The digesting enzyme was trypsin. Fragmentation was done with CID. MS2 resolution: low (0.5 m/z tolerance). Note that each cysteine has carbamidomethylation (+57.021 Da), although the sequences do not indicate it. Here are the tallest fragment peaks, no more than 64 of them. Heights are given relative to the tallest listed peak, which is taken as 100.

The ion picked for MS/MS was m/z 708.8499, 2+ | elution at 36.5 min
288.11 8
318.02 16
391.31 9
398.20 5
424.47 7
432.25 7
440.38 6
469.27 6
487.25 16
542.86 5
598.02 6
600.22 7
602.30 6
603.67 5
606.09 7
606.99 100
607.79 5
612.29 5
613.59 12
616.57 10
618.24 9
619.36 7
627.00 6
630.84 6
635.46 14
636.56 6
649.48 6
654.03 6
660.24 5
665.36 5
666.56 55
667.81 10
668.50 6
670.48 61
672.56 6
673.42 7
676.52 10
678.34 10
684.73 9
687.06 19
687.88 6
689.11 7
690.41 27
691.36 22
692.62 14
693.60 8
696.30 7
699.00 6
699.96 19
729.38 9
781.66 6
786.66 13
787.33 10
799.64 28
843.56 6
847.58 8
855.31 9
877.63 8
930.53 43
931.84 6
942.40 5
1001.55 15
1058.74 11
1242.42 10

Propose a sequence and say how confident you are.
FGPGGAMEGPEVIR
Certainty: 99%

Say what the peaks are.
288.11 = y2; 613.59 = y5; 670.48 = y6; 799.64 = y7; 930.53 = y8; 1001.55 = y9; 1058.74 = y10; 606.99 = y12²⁺; 635.46 = y13²⁺; 487.25 = b6; 618.24 = b7; 1242.42 = b13; 391.31 = y7-H2O²⁺; 398.20 = b5-H2O; 469.27 = b6-H2O; 600.22 = b7-H2O; 729.38 = b8-H2O; 699.96 = precursor-H2O²⁺

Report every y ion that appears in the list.
y2, y5, y6, y7, y8, y9, y10, y12 and y13.

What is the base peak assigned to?
m/z 606.99 represents y12²⁺, namely the last 12 residues (PGGAMEGPEVIR), charge 2+.

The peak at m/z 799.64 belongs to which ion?
The peak at m/z 799.64 belongs to y7, i.e. the last 7 residues (EGPEVIR), charge 1+.